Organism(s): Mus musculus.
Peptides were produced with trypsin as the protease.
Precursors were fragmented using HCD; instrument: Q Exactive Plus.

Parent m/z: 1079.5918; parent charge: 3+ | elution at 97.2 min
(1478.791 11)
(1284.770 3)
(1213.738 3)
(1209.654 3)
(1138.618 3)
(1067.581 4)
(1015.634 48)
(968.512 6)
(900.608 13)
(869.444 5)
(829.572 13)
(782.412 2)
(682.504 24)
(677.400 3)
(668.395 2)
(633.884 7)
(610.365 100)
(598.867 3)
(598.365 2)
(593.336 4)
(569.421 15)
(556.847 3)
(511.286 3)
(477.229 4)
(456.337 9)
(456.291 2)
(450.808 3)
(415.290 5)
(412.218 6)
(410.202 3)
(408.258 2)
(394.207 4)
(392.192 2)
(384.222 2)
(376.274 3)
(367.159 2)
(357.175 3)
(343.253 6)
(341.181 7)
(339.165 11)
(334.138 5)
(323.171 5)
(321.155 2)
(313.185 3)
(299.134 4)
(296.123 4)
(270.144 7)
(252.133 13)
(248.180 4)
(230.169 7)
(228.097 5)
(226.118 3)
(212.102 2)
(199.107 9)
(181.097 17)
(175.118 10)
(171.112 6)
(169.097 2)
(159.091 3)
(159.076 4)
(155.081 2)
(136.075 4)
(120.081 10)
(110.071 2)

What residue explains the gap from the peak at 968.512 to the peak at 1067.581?
The observed gap, 99.069, agrees with the residue mass of valine (V), 99.068.

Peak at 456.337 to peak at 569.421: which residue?
The residue mass of leucine or isoleucine (L/I) is 113.084, which matches the gap of 113.084.

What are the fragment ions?
120.081 (F immonium); 155.081 (int PG); 159.076 (int AS); 169.097 (int AP); 171.112 (int AV); 175.118 (y1); 181.097 (int PT-H2O); 199.107 (int PT); 226.118 (int GPA); 230.169 (intact tag); 252.133 (int PGP); 270.144 (int PTA); 313.185 (int AAAV); 323.171 (int PGPA); 334.138 (int FAD); 341.181 (int APTA); 343.253 (b1); 357.175 (int PTAS); 367.159 (int DPGP); 412.218 (int PTAAA); 456.291 (y4); 456.337 (b2); 511.286 (int PTAAAV); 569.421 (b3); 593.336 (y6-NH3); 610.365 (y6); 682.504 (b4); 782.412 (y8); 829.572 (b5); 869.444 (y9); 900.608 (b6); 968.512 (y10); 1015.634 (b7); 1067.581 (y11); 1138.618 (y12); 1209.654 (y13); 1213.738 (b9); 1284.770 (b10); 1478.791 (y16)

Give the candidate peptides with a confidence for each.
[+229.1629]-LLLLFADPTASASASAPTAAAVVSGDPGPALR [99%]

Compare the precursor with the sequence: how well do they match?
Theory gives m/z 1079.5958; the error is then -3.7 ppm.

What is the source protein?
Lysine-specific demethylase 3B (Kdm3b, Q6ZPY7), residues 13 to 44.

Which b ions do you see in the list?
b1, b2, b3, b4, b5, b6, b7, b9 and b10.

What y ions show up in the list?
y1, y4, y6, y8, y9, y10, y11, y12, y13 and y16.